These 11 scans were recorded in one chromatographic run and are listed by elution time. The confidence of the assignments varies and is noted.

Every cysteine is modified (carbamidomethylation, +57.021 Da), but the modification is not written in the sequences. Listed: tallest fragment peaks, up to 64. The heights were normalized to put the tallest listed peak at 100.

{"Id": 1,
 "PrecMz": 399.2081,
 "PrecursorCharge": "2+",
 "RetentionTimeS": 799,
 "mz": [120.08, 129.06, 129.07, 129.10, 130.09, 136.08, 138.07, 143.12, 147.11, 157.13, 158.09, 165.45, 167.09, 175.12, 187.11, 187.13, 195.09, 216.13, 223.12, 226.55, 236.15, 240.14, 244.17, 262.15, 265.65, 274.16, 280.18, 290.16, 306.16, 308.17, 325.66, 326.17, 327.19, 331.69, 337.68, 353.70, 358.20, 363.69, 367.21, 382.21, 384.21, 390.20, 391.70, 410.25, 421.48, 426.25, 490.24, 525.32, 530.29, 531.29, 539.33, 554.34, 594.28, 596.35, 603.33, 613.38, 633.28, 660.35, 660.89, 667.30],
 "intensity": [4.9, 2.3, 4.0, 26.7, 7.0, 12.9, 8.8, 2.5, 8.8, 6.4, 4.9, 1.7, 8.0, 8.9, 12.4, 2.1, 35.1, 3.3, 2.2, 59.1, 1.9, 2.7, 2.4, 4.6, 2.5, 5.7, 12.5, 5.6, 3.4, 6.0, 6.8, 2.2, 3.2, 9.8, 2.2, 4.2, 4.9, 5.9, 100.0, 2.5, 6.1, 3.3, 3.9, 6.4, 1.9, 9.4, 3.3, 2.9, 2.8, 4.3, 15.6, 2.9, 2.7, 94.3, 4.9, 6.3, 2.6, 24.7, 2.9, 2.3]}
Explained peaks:
187.11,y2 +PA
490.24,y4 +M(+15.99)R
603.33,y5 +I
660.35,y6 +G
195.09,b2 +HG
308.17,b3 +I
306.16,b5++ +M(+15.99)R
426.25,y4-CH4SO
539.33,y5-CH4SO
596.35,y6-CH4SO
290.16,b3-H2O
594.28,b5-NH3
167.09,a2
280.18,a3
367.21,prec-CH4SO++
390.20,prec-H2O++
Candidate: HGIM(+15.99)RPA
Assignment confidence: 95%
Competing matches: none
Molecular formula: C33H56N12O9S | Protein: Aspartate carbamoyltransferase (Ferpe_0278, H9UA76) | Position in protein: 134-140 | Stretches of unproven order: M4-R5, P6-A7

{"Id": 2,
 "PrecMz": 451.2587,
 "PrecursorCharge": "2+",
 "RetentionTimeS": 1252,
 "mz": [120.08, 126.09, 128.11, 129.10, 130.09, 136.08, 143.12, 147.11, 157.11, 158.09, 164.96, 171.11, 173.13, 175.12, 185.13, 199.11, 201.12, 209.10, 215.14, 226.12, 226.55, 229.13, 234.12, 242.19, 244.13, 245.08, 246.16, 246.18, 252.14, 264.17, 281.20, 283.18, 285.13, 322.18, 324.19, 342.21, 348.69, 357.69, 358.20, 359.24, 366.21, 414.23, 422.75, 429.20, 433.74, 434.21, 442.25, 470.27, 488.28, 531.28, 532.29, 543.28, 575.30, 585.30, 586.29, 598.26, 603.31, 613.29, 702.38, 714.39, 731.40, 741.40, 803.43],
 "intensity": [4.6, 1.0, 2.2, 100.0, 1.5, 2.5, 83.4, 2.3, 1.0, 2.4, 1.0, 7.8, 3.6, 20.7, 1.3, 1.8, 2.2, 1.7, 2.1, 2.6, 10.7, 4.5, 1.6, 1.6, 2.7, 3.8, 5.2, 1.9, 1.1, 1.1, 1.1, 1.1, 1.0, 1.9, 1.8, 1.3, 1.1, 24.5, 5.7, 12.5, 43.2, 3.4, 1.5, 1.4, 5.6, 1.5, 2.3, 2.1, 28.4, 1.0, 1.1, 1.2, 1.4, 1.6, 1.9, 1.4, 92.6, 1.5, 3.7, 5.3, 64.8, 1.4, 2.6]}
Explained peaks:
175.12,y1 +R
246.16,y2 +A
359.24,y3 +I
488.28,y4 +E
603.31,y5 +D
731.40,y6 +K
366.21,y6++
422.75,y7++ +I
171.11,b2 +GI
414.23,b4 +KD
543.28,b5 +E
157.11,y1-H2O
158.09,y1-NH3
229.13,y2-NH3
342.21,y3-NH3
470.27,y4-H2O
585.30,y5-H2O
586.29,y5-NH3
357.69,y6-NH3++
281.20,b3-H2O
199.11,b4-NH3++
143.12,a2
442.25,prec-H2O++
185.13,int(IA)
242.19,int(IK)
244.13,int(KD)
245.08,int(DE)
429.20,int(DEIA)
Candidate: GIKDEIAR
Assignment confidence: 99%
Competing matches: none
Molecular formula: C38H68N12O13 | Protein: Uncharacterized protein (Ferpe_0003, H9U9H3) | Position in protein: 252-259 | Stretches of unproven order: none

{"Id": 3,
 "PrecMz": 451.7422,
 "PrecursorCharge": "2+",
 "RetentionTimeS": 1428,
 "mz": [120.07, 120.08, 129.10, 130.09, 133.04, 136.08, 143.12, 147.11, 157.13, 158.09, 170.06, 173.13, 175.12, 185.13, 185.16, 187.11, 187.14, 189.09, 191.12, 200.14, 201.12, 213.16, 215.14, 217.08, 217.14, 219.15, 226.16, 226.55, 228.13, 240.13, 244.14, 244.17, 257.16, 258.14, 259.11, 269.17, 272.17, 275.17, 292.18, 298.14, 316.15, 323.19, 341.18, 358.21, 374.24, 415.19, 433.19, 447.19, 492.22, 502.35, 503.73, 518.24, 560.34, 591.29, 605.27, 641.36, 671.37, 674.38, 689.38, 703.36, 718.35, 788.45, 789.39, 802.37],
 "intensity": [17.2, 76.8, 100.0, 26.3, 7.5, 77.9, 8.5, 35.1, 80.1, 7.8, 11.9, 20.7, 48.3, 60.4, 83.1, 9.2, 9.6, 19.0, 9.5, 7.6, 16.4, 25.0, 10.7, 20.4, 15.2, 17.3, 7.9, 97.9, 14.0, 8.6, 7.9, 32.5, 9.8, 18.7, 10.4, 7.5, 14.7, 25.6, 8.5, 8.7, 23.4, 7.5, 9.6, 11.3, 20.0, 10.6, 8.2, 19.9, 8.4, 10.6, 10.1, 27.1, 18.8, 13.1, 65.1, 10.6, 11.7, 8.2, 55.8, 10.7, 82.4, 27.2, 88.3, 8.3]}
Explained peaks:
147.11,y1 +K
244.17,y2 +P
358.21,y3 +N
518.24,y4 +C
605.27,y5 +S
718.35,y6 +L
789.39,y7 +A
185.13,b2 +IA
129.10,y1-H2O
130.09,y1-NH3
226.16,y2-H2O
341.18,y3-NH3
157.13,a2
133.04,Imm-C(cam)
Candidate: IALSCNPK
Assignment confidence: 99%
Competing matches: none
Molecular formula: C38H67N11O12S | Protein: Oligopeptide/dipeptide ABC transporter, ATP-binding protein (Ferpe_1835, H9UEE3) | Position in protein: 171-178 | Stretches of unproven order: none

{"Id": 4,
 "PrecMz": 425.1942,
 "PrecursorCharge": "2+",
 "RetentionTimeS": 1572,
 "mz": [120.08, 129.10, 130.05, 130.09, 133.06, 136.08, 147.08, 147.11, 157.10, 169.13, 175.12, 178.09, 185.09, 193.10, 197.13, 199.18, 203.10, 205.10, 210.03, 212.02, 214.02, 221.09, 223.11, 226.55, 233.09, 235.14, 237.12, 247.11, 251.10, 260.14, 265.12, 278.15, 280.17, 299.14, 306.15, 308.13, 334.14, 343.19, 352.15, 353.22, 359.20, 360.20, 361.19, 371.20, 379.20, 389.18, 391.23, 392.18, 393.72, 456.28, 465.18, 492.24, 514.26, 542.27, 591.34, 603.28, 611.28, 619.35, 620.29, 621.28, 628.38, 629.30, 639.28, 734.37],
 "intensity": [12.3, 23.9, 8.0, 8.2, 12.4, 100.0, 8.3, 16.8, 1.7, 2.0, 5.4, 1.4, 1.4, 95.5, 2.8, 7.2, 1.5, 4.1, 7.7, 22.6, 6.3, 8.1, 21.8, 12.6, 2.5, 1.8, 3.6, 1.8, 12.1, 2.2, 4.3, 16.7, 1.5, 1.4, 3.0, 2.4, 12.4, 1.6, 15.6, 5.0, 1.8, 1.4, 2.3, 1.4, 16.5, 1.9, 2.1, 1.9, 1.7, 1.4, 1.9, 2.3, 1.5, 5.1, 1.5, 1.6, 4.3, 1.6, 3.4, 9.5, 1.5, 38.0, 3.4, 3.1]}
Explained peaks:
147.11,y1 +K
278.15,y2 +M
379.20,y3 +T
542.27,y4 +Y
629.30,y5 +S
221.09,b2 +GY
308.13,b3 +S
129.10,y1-H2O
130.09,y1-NH3
260.14,y2-H2O
611.28,y5-H2O
306.15,y5-H2O++
193.10,a2
205.10,int(TM-CO)
223.11,int(YS-CO)
233.09,int(TM)
237.12,int(YT-CO)
247.11,int(YT-H2O)
251.10,int(YS)
265.12,int(YT)
334.14,int(SYT-H2O)
352.15,int(SYT)
136.08,Imm-Y
Candidate: GYSYTMK
Assignment confidence: 98%
Competing matches: none
Molecular formula: C38H56N8O12S | Stretches of unproven order: G1-Y2

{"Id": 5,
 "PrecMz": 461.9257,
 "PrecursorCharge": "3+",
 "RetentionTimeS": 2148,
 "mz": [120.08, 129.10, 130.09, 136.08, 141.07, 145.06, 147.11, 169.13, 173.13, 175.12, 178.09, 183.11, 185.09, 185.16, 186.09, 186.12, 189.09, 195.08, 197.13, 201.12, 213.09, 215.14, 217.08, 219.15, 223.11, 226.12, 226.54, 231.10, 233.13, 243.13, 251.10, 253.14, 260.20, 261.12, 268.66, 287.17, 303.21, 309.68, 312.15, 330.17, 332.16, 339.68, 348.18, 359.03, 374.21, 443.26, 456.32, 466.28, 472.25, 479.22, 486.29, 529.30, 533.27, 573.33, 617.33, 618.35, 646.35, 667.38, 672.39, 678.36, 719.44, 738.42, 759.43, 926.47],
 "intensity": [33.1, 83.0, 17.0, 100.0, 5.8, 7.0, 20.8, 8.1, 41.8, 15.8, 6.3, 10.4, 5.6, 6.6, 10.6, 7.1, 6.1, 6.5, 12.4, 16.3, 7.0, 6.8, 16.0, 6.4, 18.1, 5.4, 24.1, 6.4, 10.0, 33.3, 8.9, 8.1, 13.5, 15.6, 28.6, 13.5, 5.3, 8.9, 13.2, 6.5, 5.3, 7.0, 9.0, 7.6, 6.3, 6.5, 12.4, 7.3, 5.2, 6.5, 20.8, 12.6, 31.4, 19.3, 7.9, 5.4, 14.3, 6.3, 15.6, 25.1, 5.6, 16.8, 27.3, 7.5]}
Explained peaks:
147.11,y1 +K
260.20,y2 +L
456.32,y4 +PV
667.38,y6 +N(-17.03)N
738.42,y7 +A
145.06,b2 +SG
533.27,b5 +KPY
646.35,b6 +I
129.10,y1-H2O
130.09,y1-NH3
374.21,int(PYI)
136.08,Imm-Y
Candidate: SGKPYIAN(-17.03)NPVLK
Assignment confidence: 35%
Competing matches: SGKPYIANN(-17.03)PVLK [35%]
The peaks do not settle the modification site.

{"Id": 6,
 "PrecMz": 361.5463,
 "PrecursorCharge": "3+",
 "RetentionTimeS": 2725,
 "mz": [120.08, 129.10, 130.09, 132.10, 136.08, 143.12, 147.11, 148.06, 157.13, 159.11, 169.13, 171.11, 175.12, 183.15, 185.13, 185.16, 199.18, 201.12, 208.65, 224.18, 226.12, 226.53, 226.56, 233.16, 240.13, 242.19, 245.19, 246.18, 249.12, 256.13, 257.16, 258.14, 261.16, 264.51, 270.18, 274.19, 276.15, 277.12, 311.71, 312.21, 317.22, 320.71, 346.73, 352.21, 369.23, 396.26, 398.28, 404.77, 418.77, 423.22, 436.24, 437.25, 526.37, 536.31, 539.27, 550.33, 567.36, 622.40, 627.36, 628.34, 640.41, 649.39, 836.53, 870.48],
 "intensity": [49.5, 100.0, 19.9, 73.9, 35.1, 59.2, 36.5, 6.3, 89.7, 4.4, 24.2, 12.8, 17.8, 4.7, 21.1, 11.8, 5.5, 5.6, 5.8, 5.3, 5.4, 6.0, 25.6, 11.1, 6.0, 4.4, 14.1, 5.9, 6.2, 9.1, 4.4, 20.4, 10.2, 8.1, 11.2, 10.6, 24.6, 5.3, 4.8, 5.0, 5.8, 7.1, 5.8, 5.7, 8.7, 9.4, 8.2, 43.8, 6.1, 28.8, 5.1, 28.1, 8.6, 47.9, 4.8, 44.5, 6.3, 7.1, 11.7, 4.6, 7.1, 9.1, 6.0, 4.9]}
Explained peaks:
147.11,y1 +K
246.18,y2 +V
317.22,y3 +A
159.11,y3++
627.36,y5 +YF
870.48,y7 +DK
129.10,y1-H2O
130.09,y1-NH3
185.16,a2
120.08,Imm-F
136.08,Imm-Y
Candidate: VLDKYFAVK
Assignment confidence: 70%
Competing matches: none

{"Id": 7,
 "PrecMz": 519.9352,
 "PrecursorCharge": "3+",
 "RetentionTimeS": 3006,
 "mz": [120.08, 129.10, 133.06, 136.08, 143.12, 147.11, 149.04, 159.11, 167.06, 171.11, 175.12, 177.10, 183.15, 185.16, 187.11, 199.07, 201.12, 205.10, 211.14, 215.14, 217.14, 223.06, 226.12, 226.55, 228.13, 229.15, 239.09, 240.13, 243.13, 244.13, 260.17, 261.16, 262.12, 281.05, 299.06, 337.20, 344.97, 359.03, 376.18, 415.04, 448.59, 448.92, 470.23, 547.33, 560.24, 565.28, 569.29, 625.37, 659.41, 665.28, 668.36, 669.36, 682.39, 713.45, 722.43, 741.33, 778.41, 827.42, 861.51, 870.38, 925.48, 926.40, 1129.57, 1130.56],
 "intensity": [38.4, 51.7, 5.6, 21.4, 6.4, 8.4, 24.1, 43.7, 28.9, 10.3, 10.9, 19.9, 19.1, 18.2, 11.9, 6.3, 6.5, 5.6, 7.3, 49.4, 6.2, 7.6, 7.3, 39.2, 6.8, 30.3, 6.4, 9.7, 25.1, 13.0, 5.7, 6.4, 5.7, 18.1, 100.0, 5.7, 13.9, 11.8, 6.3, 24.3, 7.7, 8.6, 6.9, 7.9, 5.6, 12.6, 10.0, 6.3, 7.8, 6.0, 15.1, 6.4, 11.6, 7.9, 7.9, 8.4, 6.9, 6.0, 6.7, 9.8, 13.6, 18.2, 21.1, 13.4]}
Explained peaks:
625.37,y5
682.39,y6 +G
925.48,y8 +NE
1129.57,y10 +GF
565.28,y10++
243.13,b2 +LE
215.14,a2
120.08,Imm-F
Candidate: LESVGFNEGHVEKL
Assignment confidence: 80%
Competing matches: none

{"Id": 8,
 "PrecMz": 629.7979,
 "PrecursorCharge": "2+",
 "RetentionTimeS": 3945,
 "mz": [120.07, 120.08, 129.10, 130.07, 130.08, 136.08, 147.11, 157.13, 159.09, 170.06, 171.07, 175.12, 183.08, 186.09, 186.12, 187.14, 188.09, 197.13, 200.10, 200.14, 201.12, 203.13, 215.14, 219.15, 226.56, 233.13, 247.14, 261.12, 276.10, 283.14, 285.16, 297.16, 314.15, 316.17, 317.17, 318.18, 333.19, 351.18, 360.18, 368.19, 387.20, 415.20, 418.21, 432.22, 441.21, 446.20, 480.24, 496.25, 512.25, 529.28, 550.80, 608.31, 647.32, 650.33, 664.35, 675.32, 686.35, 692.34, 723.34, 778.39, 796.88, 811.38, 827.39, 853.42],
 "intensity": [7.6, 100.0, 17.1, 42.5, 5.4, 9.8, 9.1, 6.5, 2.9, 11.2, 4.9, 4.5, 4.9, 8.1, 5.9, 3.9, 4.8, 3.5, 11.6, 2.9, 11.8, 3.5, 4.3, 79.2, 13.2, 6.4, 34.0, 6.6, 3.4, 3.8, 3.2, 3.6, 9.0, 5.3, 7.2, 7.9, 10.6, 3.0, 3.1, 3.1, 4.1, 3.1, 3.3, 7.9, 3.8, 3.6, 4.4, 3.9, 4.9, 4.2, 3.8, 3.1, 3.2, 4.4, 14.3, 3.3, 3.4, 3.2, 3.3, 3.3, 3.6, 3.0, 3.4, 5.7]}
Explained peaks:
147.11,y1 +K
318.18,y3 +GN
432.22,y4 +N
261.12,b2 +IM(+15.99)
446.20,b4 +NA
827.39,b7 +FSF
129.10,y1-H2O
130.08,y1-NH3
415.20,y4-NH3
197.13,b2-CH4SO
529.28,b5-CH4SO
233.13,a2
120.08,Imm-F
Candidate: IM(+15.99)NAFSFNGNK
Assignment confidence: 30%
Competing matches: none

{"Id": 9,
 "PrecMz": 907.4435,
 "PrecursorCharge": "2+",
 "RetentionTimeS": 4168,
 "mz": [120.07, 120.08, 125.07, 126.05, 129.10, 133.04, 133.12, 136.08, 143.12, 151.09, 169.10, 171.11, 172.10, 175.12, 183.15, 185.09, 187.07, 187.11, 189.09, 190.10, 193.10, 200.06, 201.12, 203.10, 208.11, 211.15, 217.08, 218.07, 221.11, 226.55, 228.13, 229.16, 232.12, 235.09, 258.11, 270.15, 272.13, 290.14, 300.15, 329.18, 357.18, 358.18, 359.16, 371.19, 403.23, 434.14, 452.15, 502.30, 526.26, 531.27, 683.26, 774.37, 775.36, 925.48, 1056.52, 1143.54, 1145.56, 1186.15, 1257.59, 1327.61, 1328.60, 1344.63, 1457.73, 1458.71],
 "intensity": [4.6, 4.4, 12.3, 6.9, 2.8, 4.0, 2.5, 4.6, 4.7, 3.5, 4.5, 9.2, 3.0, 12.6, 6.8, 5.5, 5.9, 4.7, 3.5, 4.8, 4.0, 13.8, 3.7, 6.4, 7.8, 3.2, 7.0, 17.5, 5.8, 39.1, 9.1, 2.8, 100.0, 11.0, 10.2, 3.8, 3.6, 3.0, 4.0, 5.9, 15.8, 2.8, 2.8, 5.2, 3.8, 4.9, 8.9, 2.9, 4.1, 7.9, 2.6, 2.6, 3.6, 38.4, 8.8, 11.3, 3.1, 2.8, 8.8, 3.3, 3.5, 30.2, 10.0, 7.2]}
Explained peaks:
175.12,y1 +R
403.23,y3 +VE
502.30,y4 +V
925.48,y7 +PYY
1056.52,y8 +M
1257.59,y10 +NS
1344.63,y11 +S
171.11,b2 +VA
228.13,b3 +G
357.18,b4 +E
143.12,a2
329.18,a4
258.11,int(AGE)
300.15,int(GEI)
136.08,Imm-Y
Candidate: VAGEISNSMPYYVVER
Assignment confidence: 99%
Competing matches: none
Molecular formula: C80H124N20O26S | Protein: Nucleotide sugar dehydrogenase (Ferpe_0090, H9U9Q9) | Position in protein: 295-310 | Stretches of unproven order: V1-A2, N7-S8, P10-Y12, V14-E15

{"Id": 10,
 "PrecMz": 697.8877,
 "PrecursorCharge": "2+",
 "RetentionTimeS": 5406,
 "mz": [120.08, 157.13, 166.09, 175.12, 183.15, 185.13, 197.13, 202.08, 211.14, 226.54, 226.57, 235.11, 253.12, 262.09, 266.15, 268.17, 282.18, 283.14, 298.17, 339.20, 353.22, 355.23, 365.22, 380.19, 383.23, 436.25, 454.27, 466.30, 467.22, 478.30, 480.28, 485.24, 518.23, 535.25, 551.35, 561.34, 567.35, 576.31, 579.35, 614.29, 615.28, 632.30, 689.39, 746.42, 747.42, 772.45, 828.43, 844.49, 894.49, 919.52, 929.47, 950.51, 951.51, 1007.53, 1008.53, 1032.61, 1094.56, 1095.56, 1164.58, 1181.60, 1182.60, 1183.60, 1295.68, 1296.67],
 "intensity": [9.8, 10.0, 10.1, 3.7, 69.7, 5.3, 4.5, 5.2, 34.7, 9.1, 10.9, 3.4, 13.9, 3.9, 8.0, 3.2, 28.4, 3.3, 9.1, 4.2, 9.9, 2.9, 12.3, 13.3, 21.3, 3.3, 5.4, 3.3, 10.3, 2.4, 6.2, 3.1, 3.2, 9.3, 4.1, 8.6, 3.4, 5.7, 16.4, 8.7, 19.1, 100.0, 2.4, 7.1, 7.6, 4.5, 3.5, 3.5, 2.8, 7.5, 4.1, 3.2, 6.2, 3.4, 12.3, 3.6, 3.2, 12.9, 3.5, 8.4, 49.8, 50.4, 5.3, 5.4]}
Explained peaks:
166.09,y1 +F
253.12,y2 +S
535.25,y5 +PAN
632.30,y6 +P
828.43,y8 +PV
929.47,y9 +T
185.13,b2 +AI
282.18,b3 +P
466.30,b5 +LA
567.35,b6 +T
235.11,y2-H2O
518.23,y5-NH3
614.29,y6-H2O
615.28,y6-NH3
157.13,a2
266.15,int(PPA)
283.14,int(PAN)
298.17,int(TPV)
365.22,int(VPPA)
380.19,int(PPAN)
383.23,int(PLAT)
467.22,int(PPANS)
480.28,int(PLATP)
576.31,int(PVPPAN)
579.35,int(PLATPV)
120.08,Imm-F
Candidate: AIPLATPVPPANSF
Assignment confidence: 99%
Competing matches: none
Molecular formula: C66H103N15O18 | Protein: ABC-type dipeptide transport system, periplasmic component (Ferpe_1462, H9UDD8) | Position in protein: 360-373 | Stretches of unproven order: A1-I2, L4-A5, P7-V8, P10-N12

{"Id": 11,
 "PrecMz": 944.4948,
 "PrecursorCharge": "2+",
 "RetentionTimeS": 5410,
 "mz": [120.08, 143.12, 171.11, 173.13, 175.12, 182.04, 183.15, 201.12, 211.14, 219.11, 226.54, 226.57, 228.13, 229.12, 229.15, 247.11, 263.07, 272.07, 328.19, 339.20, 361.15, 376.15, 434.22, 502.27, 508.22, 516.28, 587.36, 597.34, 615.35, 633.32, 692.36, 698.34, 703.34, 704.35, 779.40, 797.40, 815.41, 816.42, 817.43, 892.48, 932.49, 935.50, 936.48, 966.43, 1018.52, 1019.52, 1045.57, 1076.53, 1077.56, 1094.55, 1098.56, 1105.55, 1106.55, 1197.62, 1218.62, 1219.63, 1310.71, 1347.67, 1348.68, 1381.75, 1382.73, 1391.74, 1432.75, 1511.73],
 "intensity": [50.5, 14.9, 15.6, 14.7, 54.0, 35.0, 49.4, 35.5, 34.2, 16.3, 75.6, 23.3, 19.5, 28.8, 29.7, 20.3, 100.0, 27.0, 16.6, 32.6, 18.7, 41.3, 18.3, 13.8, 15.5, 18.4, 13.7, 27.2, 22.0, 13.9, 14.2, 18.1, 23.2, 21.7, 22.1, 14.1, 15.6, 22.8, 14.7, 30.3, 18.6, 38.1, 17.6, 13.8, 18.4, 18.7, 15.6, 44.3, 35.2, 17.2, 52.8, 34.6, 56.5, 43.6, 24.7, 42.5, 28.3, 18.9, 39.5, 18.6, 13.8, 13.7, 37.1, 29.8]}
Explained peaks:
434.22,y4
892.48,y8
1094.55,y9 +W(+15.99)
1432.75,y12 +PLQ
229.12,b2 +ID
328.19,b3 +V
1076.53,b9-NH3
201.12,a2
935.50,prec-H2O++
120.08,Imm-F
Candidate: IDVQPLQW(+15.99)PTFLDATK
Assignment confidence: 40%
Competing matches: none

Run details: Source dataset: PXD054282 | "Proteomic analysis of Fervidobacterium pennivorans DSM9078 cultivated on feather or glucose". The sample comes from Fervidobacterium pennivorans DSM 9078. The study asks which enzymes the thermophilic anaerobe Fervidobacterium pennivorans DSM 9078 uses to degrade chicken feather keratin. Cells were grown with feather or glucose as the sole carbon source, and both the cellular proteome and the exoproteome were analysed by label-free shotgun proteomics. Conditions of this sample: strain: DSM 9078; genome: CP003260. Proteolysis: trypsin. Spectra from Orbitrap Exploris 480.